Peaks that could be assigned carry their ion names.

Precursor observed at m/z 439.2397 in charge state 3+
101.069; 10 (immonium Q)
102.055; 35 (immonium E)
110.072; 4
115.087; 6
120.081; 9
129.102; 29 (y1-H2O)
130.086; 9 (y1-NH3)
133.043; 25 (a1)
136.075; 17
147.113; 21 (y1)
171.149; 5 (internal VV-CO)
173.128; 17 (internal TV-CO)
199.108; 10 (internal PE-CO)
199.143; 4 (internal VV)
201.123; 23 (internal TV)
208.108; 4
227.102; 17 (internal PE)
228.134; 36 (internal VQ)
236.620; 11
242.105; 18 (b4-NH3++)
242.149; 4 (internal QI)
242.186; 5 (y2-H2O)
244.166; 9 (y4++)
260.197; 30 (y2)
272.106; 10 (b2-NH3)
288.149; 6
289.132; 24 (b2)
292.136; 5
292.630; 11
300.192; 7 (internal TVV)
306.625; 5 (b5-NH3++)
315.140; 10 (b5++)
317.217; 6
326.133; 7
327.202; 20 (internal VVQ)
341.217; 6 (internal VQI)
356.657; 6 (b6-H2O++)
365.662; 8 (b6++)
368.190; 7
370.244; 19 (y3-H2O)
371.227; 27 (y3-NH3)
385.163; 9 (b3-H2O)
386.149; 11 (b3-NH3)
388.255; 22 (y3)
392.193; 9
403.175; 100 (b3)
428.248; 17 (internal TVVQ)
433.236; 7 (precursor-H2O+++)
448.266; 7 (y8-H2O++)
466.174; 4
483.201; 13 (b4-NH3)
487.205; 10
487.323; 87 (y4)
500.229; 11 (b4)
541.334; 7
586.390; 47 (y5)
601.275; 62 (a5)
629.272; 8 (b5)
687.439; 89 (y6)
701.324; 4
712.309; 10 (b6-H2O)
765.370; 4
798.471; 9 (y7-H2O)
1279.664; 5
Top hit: C[Carbamidomethyl]KNPETVVQIK
Match probability: 99%
Alternative assignments: none close
Mods: carbamidomethylation on C1
Formula: C56H98N16O18S
Monoisotopic mass: 1314.6966 Da
Precursor error: +0.5 ppm
Matched intensity: 87%
Backbone bonds with an ion: 9 of 10
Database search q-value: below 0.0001
From protein: W2 domain-containing protein (SMACR_06459, A0A8S8ZMJ6)
Protein positions: 104-114
Protein's organism: Sordaria macrospora
Neutral mass: 1314.697 Da
Order taken from the database: C1-K2

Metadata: Material from Sordaria macrospora was analysed. Sample details: strain: R19027 (wild type); genotype: wild type; genome: PRJNA391581; material: mycelium; time: 7 days; medium: BMM liquid medium; method: trypsin digestion, pH 8. The peptides result from digestion with trypsin.